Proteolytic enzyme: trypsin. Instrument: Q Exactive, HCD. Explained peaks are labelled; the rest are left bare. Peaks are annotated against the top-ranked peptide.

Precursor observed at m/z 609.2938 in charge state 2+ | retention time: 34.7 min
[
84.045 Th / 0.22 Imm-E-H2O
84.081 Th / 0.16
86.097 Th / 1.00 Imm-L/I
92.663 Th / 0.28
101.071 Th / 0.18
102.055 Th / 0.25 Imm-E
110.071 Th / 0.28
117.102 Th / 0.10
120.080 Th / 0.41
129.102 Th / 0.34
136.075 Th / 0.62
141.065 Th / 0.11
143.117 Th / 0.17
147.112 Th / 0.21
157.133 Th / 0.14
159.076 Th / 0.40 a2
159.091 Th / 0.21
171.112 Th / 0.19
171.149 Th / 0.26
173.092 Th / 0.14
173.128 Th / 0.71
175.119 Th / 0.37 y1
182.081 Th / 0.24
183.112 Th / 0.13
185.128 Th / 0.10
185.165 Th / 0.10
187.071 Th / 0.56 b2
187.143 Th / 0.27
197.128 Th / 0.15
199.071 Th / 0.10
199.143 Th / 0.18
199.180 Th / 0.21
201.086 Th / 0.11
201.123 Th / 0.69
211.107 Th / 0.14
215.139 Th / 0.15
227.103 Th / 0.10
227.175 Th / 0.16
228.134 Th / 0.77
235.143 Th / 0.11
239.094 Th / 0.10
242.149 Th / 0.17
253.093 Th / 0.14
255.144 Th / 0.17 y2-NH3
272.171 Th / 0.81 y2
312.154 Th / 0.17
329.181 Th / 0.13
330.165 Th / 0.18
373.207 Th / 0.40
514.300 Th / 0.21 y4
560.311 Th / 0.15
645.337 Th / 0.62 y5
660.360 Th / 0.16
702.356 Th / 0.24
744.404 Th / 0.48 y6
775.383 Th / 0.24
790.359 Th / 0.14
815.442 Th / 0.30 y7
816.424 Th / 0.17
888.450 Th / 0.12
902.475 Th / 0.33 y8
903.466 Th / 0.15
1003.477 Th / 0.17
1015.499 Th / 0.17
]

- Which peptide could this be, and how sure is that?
  GEESAVMLEPR 0.99

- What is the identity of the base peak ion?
  At m/z 86.097 the ion is Imm-L/I, which denotes the immonium ion of leucine or isoleucine.